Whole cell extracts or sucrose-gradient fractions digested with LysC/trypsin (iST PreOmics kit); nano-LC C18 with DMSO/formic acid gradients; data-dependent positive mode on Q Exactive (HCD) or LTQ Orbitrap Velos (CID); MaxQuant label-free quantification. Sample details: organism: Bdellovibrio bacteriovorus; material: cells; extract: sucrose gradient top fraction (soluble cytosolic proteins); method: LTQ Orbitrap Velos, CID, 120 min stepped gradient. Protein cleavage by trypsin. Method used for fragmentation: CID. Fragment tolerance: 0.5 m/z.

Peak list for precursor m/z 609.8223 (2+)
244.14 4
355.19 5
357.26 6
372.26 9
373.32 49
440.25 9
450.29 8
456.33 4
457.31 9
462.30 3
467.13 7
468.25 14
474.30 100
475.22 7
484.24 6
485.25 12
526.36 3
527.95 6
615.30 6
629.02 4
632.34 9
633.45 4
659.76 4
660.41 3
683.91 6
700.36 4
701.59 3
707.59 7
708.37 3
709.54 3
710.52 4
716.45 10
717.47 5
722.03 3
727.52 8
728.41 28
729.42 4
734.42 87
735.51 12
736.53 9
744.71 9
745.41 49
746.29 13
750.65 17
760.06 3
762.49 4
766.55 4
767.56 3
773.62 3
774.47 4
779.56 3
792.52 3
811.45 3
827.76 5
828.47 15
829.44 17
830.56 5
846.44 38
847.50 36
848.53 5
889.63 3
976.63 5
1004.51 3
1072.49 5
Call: GANEIFLTPEK
Confidence in the match: very strong, 99%
Mods: none | Chemical formula: C55H87N13O18 | Precursor mass error: +0.7 ppm | Observed mass: 1217.630 Da | Order taken from the database: G1-N3, P9-K11
Peak annotations: 372.26 b(4)+; 373.32 y(3)+; 456.33 y(4)-H2O+; 457.31 a(5)+ or y(4)-NH3+; 468.25 b(5)-NH3+; 474.30 y(4)+; 475.22 y(4)+ iso1; 485.25 b(5)+; 615.30 b(6)-NH3+; 632.34 b(6)+; 633.45 b(6)+ iso1; 716.45 y(6)-H2O+; 728.41 b(7)-NH3+; 729.42 b(7)-NH3+ iso1; 734.42 y(6)+; 735.51 y(6)+ iso1; 745.41 b(7)+; 746.29 b(7)+ iso1; 828.47 b(8)-H2O+; 829.44 b(8)-NH3+; 846.44 b(8)+; 847.50 y(7)+; 848.53 y(7)+ iso1; 976.63 y(8)+